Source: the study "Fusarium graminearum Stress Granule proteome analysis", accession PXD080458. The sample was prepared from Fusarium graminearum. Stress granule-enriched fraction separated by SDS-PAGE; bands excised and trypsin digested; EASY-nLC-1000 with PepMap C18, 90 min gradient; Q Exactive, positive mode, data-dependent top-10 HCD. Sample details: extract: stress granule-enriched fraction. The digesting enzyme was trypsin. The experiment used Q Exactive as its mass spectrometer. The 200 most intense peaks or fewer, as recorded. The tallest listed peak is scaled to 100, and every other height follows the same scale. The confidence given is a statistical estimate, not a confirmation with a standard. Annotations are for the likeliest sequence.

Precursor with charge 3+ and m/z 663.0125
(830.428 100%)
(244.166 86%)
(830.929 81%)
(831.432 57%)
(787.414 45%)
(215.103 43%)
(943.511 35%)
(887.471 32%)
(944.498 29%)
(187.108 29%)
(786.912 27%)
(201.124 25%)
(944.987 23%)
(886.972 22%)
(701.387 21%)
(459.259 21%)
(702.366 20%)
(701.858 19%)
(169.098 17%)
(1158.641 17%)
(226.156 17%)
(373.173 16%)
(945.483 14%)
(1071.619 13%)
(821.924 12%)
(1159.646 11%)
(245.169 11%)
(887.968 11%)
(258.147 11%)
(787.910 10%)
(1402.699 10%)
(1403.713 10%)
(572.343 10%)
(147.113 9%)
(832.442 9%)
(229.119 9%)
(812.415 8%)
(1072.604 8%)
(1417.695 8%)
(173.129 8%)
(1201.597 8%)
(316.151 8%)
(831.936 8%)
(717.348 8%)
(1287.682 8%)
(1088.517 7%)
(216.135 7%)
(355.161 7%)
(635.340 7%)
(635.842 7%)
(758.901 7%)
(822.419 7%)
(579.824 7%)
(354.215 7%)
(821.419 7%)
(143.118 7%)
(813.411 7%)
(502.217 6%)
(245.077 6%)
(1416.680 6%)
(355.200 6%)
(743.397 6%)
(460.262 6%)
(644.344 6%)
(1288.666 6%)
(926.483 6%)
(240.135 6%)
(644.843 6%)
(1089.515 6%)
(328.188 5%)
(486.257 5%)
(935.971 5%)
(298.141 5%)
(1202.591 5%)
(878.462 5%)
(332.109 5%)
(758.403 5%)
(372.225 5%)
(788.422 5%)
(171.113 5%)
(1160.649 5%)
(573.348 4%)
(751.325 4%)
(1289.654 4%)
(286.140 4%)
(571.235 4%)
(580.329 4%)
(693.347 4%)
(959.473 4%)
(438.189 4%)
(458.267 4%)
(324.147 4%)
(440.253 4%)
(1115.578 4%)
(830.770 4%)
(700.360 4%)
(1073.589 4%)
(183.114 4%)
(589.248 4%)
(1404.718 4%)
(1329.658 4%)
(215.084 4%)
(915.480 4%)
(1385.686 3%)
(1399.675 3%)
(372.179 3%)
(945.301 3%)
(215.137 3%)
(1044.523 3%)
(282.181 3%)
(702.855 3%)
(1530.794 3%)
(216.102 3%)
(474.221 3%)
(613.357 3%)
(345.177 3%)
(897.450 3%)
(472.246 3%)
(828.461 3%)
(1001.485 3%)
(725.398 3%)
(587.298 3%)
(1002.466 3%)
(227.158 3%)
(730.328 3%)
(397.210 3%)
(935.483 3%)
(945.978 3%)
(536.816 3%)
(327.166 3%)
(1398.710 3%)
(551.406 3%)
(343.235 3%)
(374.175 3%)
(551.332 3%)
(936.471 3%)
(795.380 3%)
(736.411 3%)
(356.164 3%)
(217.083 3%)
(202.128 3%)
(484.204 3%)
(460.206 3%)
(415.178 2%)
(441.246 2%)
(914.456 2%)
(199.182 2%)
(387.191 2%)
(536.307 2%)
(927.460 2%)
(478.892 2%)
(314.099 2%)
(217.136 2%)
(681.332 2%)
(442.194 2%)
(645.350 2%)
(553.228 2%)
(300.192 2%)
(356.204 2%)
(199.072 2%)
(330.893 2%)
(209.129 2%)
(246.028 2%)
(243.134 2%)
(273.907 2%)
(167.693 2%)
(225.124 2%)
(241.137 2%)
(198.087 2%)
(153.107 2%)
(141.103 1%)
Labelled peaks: y1 +K 147.113; y2 +P 244.166; y3 +Q 372.225; y4 +S 459.259; y5 +I 572.343; y6 +E 701.387; y7 +E 830.428; y8 +I 943.511; y9 +K 1071.619; y9(2+) 536.307; y10 +S 1158.641; y10(2+) 579.824; y11 +E 1287.682; y11(2+) 644.344; y12 +D 1402.699; y12(2+) 701.858; y13(2+) +L 758.403; y14(2+) +G 786.912; y16(2+) +IS 886.972; b2 +VD 215.103; b3 +I 328.188; b5 +SG 472.246; b7 +LD 700.360; b10 +ESK 1044.523; y2-H2O 226.156; y3-H2O 354.215; y3-NH3 355.200; y4-H2O 441.246; y7-H2O 812.415; y8-NH3 926.483; y11-H2O(2+) 635.340; y12-NH3 1385.686; y12-NH3(2+) 693.347; y15-H2O(2+) 821.419; y15-NH3(2+) 821.924; y16-NH3(2+) 878.462; y17-H2O(2+) 935.483; y17-NH3(2+) 935.971; b4-H2O 397.210; a2 187.108; a3 300.192; GL-CO internal 143.118; GL internal 171.113; IS-CO internal 173.129; IS-H2O internal 183.114; ES-H2O internal 199.072; IS internal 201.124; SK internal 216.135; ES internal 217.083; IE-H2O internal 225.124; DI internal 229.119; ISG-H2O internal 240.135; IE internal 243.134; DE internal 245.077; ISG internal 258.147; GLD internal 286.140; DIS-H2O internal 298.141; DES-H2O internal 314.099; DIS internal 316.151; ESK-H2O internal 327.166; DES internal 332.109; ESK internal 345.177; IEE internal 372.179; DISG internal 373.173; DESK internal 460.206; IS internal 13C 202.128; SK internal 13C 217.136; y2-H2O 13C 227.158; ISG-H2O internal 13C 241.137; y2 13C 245.169; y3-NH3 13C 356.204; DISG internal 13C 374.175; y4 13C 460.262; y5 13C 573.348; y10(2+) 13C 580.329; y11-H2O(2+) 13C 635.842; y11(2+) 13C 644.843; y11(2+) 13C2 645.350; y12(2+) 13C 702.366; y13(2+) 13C 758.901; y14(2+) 13C 787.414; y14(2+) 13C2 787.910; y15-NH3(2+) 13C 822.419; y7 13C 831.432; y7 13C2 832.442; y16(2+) 13C 887.471; y16(2+) 13C2 887.968; y17-NH3(2+) 13C 936.471; y10 13C 1159.646; y10 13C2 1160.649; y12 13C 1403.713; y12 13C2 1404.718
First choice: VDISGLDESKIEEISQPK [99%]
Modified residues: none
Chemical formula: C85H143N21O33
Share of listed intensity explained: 70%
Cleavages seen: 16 of 17
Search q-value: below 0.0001
Protein's organism: Gibberella zeae
Measured neutral mass: 1986.016 Da